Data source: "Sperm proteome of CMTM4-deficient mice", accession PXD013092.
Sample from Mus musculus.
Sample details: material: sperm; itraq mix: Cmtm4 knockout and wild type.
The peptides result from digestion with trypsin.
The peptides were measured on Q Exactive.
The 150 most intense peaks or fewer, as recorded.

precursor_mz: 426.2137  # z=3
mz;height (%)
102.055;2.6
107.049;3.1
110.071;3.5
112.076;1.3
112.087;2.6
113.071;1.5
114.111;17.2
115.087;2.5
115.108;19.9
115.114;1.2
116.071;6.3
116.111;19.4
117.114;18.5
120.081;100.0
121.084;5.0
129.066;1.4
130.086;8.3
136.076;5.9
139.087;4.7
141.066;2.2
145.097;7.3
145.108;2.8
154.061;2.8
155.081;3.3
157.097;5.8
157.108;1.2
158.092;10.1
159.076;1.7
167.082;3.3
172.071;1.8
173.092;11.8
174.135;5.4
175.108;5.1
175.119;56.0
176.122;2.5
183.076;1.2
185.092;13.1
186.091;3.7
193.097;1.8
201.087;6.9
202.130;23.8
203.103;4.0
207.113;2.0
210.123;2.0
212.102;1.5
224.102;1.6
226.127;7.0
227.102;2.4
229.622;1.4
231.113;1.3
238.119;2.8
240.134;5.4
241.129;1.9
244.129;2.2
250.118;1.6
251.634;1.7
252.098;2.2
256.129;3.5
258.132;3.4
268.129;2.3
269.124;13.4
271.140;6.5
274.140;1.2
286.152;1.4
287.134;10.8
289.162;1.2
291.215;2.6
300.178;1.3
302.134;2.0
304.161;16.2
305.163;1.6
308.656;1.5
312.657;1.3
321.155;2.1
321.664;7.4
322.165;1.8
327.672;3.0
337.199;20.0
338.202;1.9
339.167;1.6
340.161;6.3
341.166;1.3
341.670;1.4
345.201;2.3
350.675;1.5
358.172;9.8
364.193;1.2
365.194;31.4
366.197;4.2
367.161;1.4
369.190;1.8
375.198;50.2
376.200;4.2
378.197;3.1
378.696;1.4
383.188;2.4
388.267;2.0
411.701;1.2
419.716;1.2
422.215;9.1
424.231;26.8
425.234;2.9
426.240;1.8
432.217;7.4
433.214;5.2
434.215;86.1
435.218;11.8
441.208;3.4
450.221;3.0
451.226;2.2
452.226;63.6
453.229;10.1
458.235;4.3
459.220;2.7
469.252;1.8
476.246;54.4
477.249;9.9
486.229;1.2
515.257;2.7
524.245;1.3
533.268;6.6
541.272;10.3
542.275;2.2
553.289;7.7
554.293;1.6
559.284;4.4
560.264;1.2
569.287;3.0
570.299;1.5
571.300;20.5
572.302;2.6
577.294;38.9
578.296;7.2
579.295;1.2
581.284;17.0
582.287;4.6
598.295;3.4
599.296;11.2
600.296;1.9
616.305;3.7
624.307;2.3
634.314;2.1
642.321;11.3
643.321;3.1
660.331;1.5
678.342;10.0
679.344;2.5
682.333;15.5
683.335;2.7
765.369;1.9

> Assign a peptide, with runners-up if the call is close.
(+144.10)-GYSFTTTAER
Reliability: secure, 99%

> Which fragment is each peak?
102.06 E immonium, 112.09 R-NH3 immonium, 114.11 tag reporter, 115.11 tag reporter, 115.11 tag reporter, 116.11 tag reporter, 117.11 tag reporter, 120.08 F immonium, 121.08 F immonium iso1, 136.08 Y immonium, 145.10 int(TA-CO), 145.11 intact tag, 155.08 int(TA-H2O), 157.11 y1-H2O, 158.09 y1-NH3, 173.09 int(TA), 174.14 a1, 175.11 int(TT-CO), 175.12 y1, 176.12 y1 iso1, 183.08 int(AE-H2O), 185.09 int(TT-H2O), 201.09 int(AE), 202.13 b1, 203.10 int(TT), 229.62 y4-H2O++, 256.13 int(TTA-H2O), 274.14 int(TTA), 286.15 y2-H2O, 287.13 y2-NH3, 302.13 int(TAE), 304.16 y2, 305.16 y2 iso1, 337.20 a2, 338.20 a2 iso1, 358.17 y3-NH3, 365.19 b2, 366.20 b2 iso1, 375.20 y3, 376.20 y3 iso1, 424.23 a3, 425.23 a3 iso1, 426.24 a3 iso2, 434.22 b3-H2O, 435.22 b3-H2O iso1, 452.23 b3, 453.23 b3 iso1, 458.24 y4-H2O, 459.22 y4-NH3, 476.25 y4, 477.25 y4 iso1, 559.28 y5-H2O, 560.26 y5-NH3, 571.30 a4, 572.30 a4 iso1, 577.29 y5, 578.30 y5 iso1, 579.30 y5 iso2, 581.28 b4-H2O, 582.29 b4-H2O iso1, 599.30 b4, 600.30 b4 iso1, 660.33 y6-H2O, 678.34 y6, 679.34 y6 iso1, 682.33 b5-H2O, 683.34 b5-H2O iso1

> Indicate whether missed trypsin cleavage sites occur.
No, none.

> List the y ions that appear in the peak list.
y1, y2, y3, y4, y5 and y6.